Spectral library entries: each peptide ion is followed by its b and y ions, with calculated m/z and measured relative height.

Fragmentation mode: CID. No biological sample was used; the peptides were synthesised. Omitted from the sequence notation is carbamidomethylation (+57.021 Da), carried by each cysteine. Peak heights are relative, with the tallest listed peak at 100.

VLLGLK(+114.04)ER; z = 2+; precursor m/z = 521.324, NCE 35
175.119 [4%] <y1>
213.160 [26%] <b2>
304.162 [9%] <y2>
326.244 [9%] <b3>
330.195 [2%] <y4++>
358.706 [2%] <y5++>
383.265 [6%] <b4>
415.248 [100%] <y6++>
471.790 [9%] <y7++>
496.349 [10%] <b5>
546.299 [25%] <y3>
659.383 [10%] <y4>
716.405 [58%] <y5>
738.487 [7%] <b6>
829.489 [48%] <y6>
867.530 [3%] <b7>

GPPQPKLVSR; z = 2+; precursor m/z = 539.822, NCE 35
155.081 [3%] <b2>
175.119 [1%] <y1>
252.134 [5%] <b3>
262.151 [4%] <y2>
361.219 [5%] <y3>
380.193 [21%] <b4>
462.785 [23%] <y8++>
474.303 [6%] <y4>
477.246 [1%] <b5>
511.311 [19%] <y9++>
602.398 [3%] <y5>
605.341 [1%] <b6>
699.451 [100%] <y6>
718.425 [3%] <b7>
817.493 [4%] <b8>
827.510 [38%] <y7>
904.525 [3%] <b9>
924.562 [75%] <y8>

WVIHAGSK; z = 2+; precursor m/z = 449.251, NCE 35
286.155 [21%] <b2>
291.166 [2%] <y3>
306.677 [4%] <y6++>
332.682 [2%] <b6++>
356.211 [1%] <y7++>
362.203 [5%] <y4>
376.198 [2%] <b7++>
399.239 [2%] <b3>
499.262 [15%] <y5>
536.298 [15%] <b4>
607.335 [2%] <b5>
612.346 [79%] <y6>
664.357 [100%] <b6>
711.415 [8%] <y7>
751.389 [15%] <b7>

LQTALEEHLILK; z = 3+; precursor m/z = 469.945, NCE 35
242.150 [9%] <b2>
343.198 [1%] <b3>
376.737 [4%] <y6++>
497.800 [4%] <y8++>
533.319 [8%] <y9++>
574.819 [5%] <b10++>
583.843 [100%] <y10++>
631.361 [4%] <b11++>
647.872 [4%] <y11++>

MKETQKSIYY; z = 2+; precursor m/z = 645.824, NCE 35
260.143 [14%] <b2>
309.649 [3%] <b5++>
345.145 [53%] <y2>
389.185 [16%] <b3>
417.213 [2%] <b7++>
458.229 [2%] <y3>
473.755 [11%] <b8++>
490.233 [11%] <b4>
516.256 [1%] <y8++>
545.261 [2%] <y4>
555.287 [100%] <b9++>
580.303 [15%] <y9++>
618.292 [22%] <b5>
673.356 [15%] <y5>
746.387 [17%] <b6>
801.414 [7%] <y6>
833.419 [7%] <b7>
902.462 [21%] <y7>
946.503 [68%] <b8>
1031.504 [39%] <y8>
1109.566 [11%] <b9>
1159.599 [2%] <y9>

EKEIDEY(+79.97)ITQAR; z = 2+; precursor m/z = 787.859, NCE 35
246.156 [18%] <y2>
258.145 [12%] <b2>
372.674 [6%] <b6++>
374.215 [11%] <y3>
387.187 [19%] <b3>
416.192 [5%] <y6++>
475.262 [37%] <y4>
480.713 [9%] <y7++>
494.189 [4%] <b7++>
500.271 [20%] <b4>
538.226 [7%] <y8++>
550.731 [3%] <b8++>
588.346 [33%] <y5>
594.768 [13%] <y9++>
601.255 [10%] <b9++>
615.298 [32%] <b5>
659.290 [20%] <y10++>
665.284 [14%] <b10++>
700.803 [24%] <b11++>
723.337 [92%] <y11++>
744.341 [61%] <b6>
831.376 [45%] <y6>
960.419 [55%] <y7>
987.371 [8%] <b7>
1075.446 [100%] <y8>
1100.455 [18%] <b8>
1188.530 [33%] <y9>
1201.502 [7%] <b9>
1317.572 [19%] <y10>
1329.561 [14%] <b10>
1400.598 [13%] <b11>
1445.667 [6%] <y11>

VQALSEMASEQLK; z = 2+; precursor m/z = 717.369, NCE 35
228.134 [24%] <b2>
260.197 [5%] <y2>
299.171 [38%] <b3>
388.255 [12%] <y3>
403.707 [1%] <y7++>
412.255 [17%] <b4>
468.229 [1%] <y8++>
499.287 [13%] <b5>
511.745 [2%] <y9++>
517.298 [26%] <y4>
568.287 [4%] <y10++>
604.330 [78%] <y5>
628.330 [20%] <b6>
667.835 [14%] <y12++>
675.367 [54%] <y6>
759.371 [14%] <b7>
806.408 [46%] <y7>
830.408 [25%] <b8>
917.440 [12%] <b9>
935.450 [38%] <y8>
1022.482 [100%] <y9>
1046.482 [8%] <b10>
1135.566 [37%] <y10>
1174.541 [8%] <b11>
1206.604 [86%] <y11>
1287.625 [17%] <b12>

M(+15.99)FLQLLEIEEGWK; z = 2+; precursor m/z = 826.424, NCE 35
295.111 [18%] <b2>
333.192 [3%] <y2>
390.214 [17%] <y3>
408.195 [45%] <b3>
502.258 [2%] <y8++>
519.256 [24%] <y4>
536.254 [20%] <b4>
648.299 [43%] <y5>
649.338 [41%] <b5>
679.372 [3%] <y11++>
761.383 [46%] <y6>
762.422 [42%] <b6>
890.425 [82%] <y7>
891.464 [40%] <b7>
1003.509 [100%] <y8>
1004.549 [47%] <b8>
1116.594 [76%] <y9>
1133.591 [15%] <b9>
1244.652 [76%] <y10>
1262.634 [12%] <b10>
1319.655 [6%] <b11>
1357.736 [33%] <y11>
1504.805 [3%] <y12>
1505.734 [20%] <b12>

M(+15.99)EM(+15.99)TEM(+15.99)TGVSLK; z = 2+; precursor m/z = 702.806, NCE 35
260.197 [13%] <y2>
277.085 [20%] <b2>
347.229 [100%] <y3>
424.121 [25%] <b3>
440.726 [2%] <y8++>
446.297 [14%] <y4>
491.250 [1%] <y9++>
503.319 [38%] <y5>
525.168 [11%] <b4>
564.767 [17%] <y10++>
604.366 [41%] <y6>
654.211 [19%] <b5>
751.402 [52%] <y7>
801.246 [17%] <b6>
880.444 [42%] <y8>
902.294 [11%] <b7>
959.315 [9%] <b8>
981.492 [79%] <y9>
1058.384 [62%] <b9>
1128.527 [63%] <y10>
1145.416 [10%] <b10>
1257.570 [2%] <y11>
1258.500 [13%] <b11>